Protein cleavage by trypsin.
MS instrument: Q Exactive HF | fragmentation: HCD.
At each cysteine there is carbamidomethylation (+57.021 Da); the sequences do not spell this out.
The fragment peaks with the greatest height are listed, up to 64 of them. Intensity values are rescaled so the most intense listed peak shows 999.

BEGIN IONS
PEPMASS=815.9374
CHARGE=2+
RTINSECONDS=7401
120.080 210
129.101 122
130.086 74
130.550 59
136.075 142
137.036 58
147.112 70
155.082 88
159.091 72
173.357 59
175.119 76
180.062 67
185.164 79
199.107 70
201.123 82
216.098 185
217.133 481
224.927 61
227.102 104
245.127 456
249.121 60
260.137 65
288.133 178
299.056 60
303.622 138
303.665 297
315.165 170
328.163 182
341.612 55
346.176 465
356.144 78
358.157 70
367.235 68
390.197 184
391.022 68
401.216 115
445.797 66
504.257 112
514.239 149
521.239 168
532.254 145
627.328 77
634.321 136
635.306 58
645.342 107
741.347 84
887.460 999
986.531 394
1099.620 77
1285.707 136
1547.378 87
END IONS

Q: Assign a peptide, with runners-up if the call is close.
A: PFTWIVPGVLMGGEK
Posterior probability: 99%
Other contenders: -

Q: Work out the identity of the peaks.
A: {"120.080": "F immonium", "129.101": "y(1)-H2O", "130.086": "y(1)-NH3", "147.112": "y(1)", "155.082": "int. PG", "159.091": "W immonium", "217.133": "a(2)", "245.127": "b(2)", "249.121": "int. FT", "260.137": "int. TW-CO", "288.133": "int. TW", "315.165": "y(3)-H2O", "328.163": "b(3)-H2O", "346.176": "b(3)", "367.235": "int. IVPG", "390.197": "y(4)", "401.216": "int. TWI", "504.257": "a(4)", "514.239": "b(4)-H2O", "521.239": "y(5)", "532.254": "b(4)", "627.328": "b(5)-H2O", "634.321": "y(6)", "645.342": "b(5)", "887.460": "y(9)", "986.531": "y(10)", "1099.620": "y(11)", "1285.707": "y(12)"}

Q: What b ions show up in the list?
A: b2, b3, b4 and b5.

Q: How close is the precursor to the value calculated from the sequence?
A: +0.8 ppm, based on a calculated m/z of 815.9367.

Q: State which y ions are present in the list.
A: y1, y4, y5, y6, y9, y10, y11 and y12.

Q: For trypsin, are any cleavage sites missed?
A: No.